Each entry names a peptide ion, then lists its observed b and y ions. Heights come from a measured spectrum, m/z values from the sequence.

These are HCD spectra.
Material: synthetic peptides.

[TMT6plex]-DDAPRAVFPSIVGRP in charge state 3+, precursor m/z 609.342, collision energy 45
1. 116.071|3201 y1
2. 271.176|300 y5^2
3. 272.172|500 y2
4. 314.692|100 y6^2
5. 329.193|900 y3
6. 345.197|2900 b1
7. 363.219|500 y7^2
8. 392.711|2100 b5^2
9. 428.262|1000 y4
10. 460.224|10000 b2
11. 477.764|1200 b7^2
12. 531.261|6299 b3
13. 541.346|800 y5
14. 551.298|2500 b8^2
15. 599.825|800 b9^2
16. 628.378|3201 y6
17. 643.341|3999 b10^2
18. 648.383|500 y12^2
19. 683.901|2400 y13^2
20. 699.883|800 b11^2
21. 725.430|4399 y7
22. 741.415|900 y14^2
23. 749.417|100 b12^2
24. 777.927|300 b13^2
25. 872.499|1899 y8
26. 954.521|100 b7
27. 971.567|600 y9
28. 1042.604|1100 y10
29. 1101.589|100 b8
30. 1285.674|300 b10

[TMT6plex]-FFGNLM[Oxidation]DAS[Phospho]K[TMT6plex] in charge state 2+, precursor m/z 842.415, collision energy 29
1. 376.276|10000 y1
2. 377.239|6299 b1
3. 524.307|5200 b2
4. 581.328|1500 b3
5. 614.311|2100 y3
6. 695.371|3999 b4
7. 808.456|3701 b5
8. 1070.518|5200 b7
9. 1141.555|1100 b8

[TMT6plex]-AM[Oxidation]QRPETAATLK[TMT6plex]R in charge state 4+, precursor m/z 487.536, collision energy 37
1. 175.119|3201 y1
2. 266.692|100 y2^2
3. 301.207|900 b1
4. 366.705|700 b4^2
5. 373.758|100 y4^2
6. 405.913|1000 y9^3
7. 409.276|300 y5^2
8. 444.795|1000 y6^2
9. 448.243|1100 b2
10. 457.947|400 y10^3
11. 479.753|300 b6^2
12. 495.319|3201 y7^2
13. 500.633|1500 y11^3
14. 549.645|200 y12^3
15. 559.840|1600 y8^2
16. 565.795|800 b8^2
17. 591.675|1200 b12^3
18. 601.313|800 b9^2
19. 608.367|10000 y9^2
20. 651.837|600 b10^2
21. 746.509|100 y4
22. 989.630|200 y7